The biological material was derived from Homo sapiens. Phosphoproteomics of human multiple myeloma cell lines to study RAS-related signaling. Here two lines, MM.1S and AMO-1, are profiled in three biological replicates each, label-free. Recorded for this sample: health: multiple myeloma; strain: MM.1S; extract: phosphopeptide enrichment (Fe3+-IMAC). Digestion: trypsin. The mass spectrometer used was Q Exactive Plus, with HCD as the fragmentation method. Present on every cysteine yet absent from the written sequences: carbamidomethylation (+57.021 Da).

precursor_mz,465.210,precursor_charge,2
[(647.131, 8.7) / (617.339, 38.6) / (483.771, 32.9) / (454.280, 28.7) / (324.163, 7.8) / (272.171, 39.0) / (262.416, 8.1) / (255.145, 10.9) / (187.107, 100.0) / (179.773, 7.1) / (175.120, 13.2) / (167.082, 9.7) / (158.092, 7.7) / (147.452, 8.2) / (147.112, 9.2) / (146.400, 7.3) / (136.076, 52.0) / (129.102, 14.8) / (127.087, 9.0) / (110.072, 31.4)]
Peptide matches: {"VS(+79.97)YEVPR": "65%", "VSY(+79.97)EVPR": "25%"}
The fragments leave the site open.
Organism: Homo sapiens
Measured neutral mass: 928.405 Da
Fragment assignments for the leading candidate: 136.076 (imm Y), 158.092 (y1-NH3), 175.120 (y1), 255.145 (y2-NH3), 272.171 (y2)